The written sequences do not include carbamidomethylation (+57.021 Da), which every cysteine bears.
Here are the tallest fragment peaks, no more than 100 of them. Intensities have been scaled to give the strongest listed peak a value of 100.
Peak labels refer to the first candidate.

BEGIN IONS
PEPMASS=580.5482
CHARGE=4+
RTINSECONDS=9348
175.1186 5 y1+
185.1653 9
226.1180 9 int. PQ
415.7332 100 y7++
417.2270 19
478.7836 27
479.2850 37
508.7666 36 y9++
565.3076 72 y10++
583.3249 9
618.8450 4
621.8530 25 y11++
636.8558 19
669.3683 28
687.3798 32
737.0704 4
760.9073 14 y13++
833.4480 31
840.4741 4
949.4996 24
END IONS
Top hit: VNPQVSSSDYLLADPARPFSR
P(correct): 90%
Monoisotopic mass: 2318.1655 Da
Precursor mass error: -0.8 ppm
Intensity explained: 51%
Cleavages seen: 6 of 20
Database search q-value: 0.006
Protein's organism: Pseudomonas putida
Precursor neutral mass: 2318.164 Da

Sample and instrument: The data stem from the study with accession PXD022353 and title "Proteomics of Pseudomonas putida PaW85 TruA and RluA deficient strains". Organism(s): Pseudomonas putida KT2440. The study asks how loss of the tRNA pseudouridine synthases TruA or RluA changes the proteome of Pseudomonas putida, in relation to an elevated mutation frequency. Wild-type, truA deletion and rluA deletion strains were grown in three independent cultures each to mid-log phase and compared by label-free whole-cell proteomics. Digestion was done with trypsin. Instrument | LTQ Orbitrap XL.